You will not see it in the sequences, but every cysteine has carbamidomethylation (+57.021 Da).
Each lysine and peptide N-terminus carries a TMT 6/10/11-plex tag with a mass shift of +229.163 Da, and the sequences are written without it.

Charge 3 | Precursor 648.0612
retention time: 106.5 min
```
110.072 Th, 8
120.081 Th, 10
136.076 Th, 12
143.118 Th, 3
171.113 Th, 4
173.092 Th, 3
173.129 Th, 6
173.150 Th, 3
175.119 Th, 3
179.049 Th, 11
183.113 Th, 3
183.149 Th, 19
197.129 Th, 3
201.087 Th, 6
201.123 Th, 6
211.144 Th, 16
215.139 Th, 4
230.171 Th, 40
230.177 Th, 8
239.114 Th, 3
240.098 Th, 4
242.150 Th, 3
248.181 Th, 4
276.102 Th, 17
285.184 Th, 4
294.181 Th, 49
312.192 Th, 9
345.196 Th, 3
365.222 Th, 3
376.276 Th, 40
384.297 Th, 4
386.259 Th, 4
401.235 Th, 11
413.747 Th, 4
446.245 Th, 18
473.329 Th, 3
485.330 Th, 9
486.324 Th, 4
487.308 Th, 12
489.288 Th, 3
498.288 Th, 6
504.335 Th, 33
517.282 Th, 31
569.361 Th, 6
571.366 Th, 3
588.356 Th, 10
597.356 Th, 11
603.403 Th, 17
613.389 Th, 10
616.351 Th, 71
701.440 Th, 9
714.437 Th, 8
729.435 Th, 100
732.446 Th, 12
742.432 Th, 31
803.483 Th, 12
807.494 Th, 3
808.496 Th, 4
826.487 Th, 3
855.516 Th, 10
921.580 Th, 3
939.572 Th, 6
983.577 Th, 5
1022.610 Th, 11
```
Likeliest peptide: TDAVLPLTVAEVQK (0.99)
Precursor error: +3.4 ppm; Bond coverage: 11 of 13; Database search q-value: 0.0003; From protein: Mesothelin (MSLN, Q13421); Protein positions: 536-549; Precursor neutral mass: 1941.162 Da
Peak annotations: internal-AV-CO at 143.118, internal-AV at 171.113, internal-AE-CO at 173.092, internal-TV-CO at 173.129, internal-TV-H2O at 183.113, internal-LP-CO at 183.149, internal-LT-H2O at 197.129, internal-AE at 201.087, internal-TV at 201.123, internal-LP at 211.144, internal-LT at 215.139, whole tag at 230.171, internal-PLT-H2O at 294.181, internal-PLT at 312.192, y1 at 376.276, b2 at 446.245, y2-H2O at 486.324, y2-NH3 at 487.308, a3 at 489.288, y2 at 504.335, b3 at 517.282, a4 at 588.356, y3 at 603.403, b4 at 616.351, a5 at 701.440, y4-H2O at 714.437, b5 at 729.435, y4 at 732.446, y5 at 803.483, b6 at 826.487, b7 at 939.572, b8-H2O at 1022.610

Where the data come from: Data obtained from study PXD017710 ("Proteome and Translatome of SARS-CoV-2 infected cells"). Taxonomy: Homo sapiens. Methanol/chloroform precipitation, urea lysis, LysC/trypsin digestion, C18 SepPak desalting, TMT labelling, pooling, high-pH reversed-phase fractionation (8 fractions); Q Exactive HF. Conditions of this sample: run type: fraction series; material: cells; fraction: 5. The digestion used trypsin. The peptide ions were fragmented by HCD; the mass spectrometer was Q Exactive HF.